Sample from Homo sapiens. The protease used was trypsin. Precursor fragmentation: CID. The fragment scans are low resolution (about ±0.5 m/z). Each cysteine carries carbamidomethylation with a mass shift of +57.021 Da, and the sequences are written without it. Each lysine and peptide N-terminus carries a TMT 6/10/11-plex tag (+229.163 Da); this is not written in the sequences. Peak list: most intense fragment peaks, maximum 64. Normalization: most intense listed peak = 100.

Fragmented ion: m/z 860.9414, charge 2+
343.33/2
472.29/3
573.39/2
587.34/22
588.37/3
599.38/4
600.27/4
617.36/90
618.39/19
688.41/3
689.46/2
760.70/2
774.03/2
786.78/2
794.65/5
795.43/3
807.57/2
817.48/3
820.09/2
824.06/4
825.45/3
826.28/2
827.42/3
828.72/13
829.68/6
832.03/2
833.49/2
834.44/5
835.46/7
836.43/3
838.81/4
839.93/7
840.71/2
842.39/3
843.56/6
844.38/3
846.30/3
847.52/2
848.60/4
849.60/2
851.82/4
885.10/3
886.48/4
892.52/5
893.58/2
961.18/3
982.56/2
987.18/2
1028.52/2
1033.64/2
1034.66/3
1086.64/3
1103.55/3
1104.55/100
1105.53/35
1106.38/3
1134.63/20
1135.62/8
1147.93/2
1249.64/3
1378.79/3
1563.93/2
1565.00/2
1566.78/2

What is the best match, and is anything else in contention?
LEDTFGPDPTMIR, near certain, 99%

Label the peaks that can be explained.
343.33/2 b1
472.29/3 b2
573.39/2 n/a
587.34/22 b3
588.37/3 b3 iso1
599.38/4 y5-H2O
600.27/4 n/a
617.36/90 y5
618.39/19 y5 iso1
688.41/3 b4
689.46/2 n/a
760.70/2 n/a
774.03/2 n/a
786.78/2 n/a
794.65/5 n/a
795.43/3 n/a
807.57/2 a5
817.48/3 b5-H2O
820.09/2 n/a
824.06/4 n/a
825.45/3 n/a
826.28/2 n/a
827.42/3 n/a
828.72/13 n/a
829.68/6 n/a
832.03/2 n/a
833.49/2 n/a
834.44/5 n/a
835.46/7 b5
836.43/3 b5 iso1
838.81/4 n/a
839.93/7 n/a
840.71/2 n/a
842.39/3 n/a
843.56/6 n/a
844.38/3 n/a
846.30/3 n/a
847.52/2 n/a
848.60/4 n/a
849.60/2 n/a
851.82/4 n/a
885.10/3 n/a
886.48/4 y8
892.52/5 b6
893.58/2 b6 iso1
961.18/3 n/a
982.56/2 n/a
987.18/2 n/a
1028.52/2 n/a
1033.64/2 y9
1034.66/3 n/a
1086.64/3 b8-H2O
1103.55/3 n/a
1104.55/100 b8
1105.53/35 b8 iso1
1106.38/3 n/a
1134.63/20 y10
1135.62/8 y10 iso1
1147.93/2 n/a
1249.64/3 y11
1378.79/3 y12
1563.93/2 n/a
1565.00/2 n/a
1566.78/2 n/a

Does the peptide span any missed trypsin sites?
None present.

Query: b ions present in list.
b1, b2, b3, b4, b5, b6 and b8.

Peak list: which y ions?
y5, y8, y9, y10, y11 and y12.

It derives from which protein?
CCN family member 2 (CCN2, P29279), residues 184 to 196.